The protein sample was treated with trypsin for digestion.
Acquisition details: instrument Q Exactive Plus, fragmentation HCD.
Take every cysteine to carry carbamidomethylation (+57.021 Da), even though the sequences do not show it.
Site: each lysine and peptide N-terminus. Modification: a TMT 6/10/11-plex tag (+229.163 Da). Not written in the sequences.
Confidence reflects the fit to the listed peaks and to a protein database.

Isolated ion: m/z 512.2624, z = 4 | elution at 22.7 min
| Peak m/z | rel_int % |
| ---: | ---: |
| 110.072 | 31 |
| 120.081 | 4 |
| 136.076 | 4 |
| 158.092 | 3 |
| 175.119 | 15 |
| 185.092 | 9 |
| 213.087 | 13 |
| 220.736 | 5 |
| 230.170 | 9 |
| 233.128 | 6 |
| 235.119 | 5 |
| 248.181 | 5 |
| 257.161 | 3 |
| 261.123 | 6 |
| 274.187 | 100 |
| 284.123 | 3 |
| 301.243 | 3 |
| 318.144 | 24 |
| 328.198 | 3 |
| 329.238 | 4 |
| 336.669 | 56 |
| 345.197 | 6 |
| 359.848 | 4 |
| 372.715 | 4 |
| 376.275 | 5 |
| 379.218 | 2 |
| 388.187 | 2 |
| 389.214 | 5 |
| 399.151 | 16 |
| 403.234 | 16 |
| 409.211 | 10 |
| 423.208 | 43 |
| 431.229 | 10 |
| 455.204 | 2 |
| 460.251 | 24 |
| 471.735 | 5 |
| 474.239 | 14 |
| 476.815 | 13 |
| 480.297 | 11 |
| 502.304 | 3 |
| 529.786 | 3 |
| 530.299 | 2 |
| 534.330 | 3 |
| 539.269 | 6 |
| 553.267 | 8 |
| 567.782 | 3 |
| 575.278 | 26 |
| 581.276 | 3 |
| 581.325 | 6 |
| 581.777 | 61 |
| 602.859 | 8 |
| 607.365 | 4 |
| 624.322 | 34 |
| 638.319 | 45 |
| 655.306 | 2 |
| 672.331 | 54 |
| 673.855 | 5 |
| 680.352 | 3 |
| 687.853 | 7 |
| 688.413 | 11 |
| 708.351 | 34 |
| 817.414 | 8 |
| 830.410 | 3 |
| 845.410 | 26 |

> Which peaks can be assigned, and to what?
y(1) (175.119), y(2) (274.187), y(3) (389.214), y(4) (460.251), y(5) (575.278), y(6) (672.331), y(6)²⁺ (336.669), b(1) (345.197), b(2) (474.239), b(4) (708.351), b(5) (845.410), b(5)²⁺ (423.208), b(6)²⁺ (471.735), b(7)²⁺ (553.267), b(8)²⁺ (581.777), b(8)³⁺ (388.187), b(9)²⁺ (638.319), b(10)²⁺ (687.853), y(1)-NH3 (158.092), y(2)-NH3 (257.161), y(6)-NH3 (655.306), a(4) (680.352), a(5) (817.414), int PD-CO (185.092), int PD (213.087), int PY-CO (233.128), int PH (235.119), int PY (261.123), int PDA (284.123), int PYG (318.144), int PDAD (399.151), int PYGL (431.229), int HPYG (455.204), int PYGLV (530.299), immonium H (110.072), immonium Y (136.076), tag ion (230.170)

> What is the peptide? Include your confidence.
DEPHHPYGLVPDADVR - very strong

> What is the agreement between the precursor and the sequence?
The computed m/z is 512.2615; the error is therefore +1.7 ppm.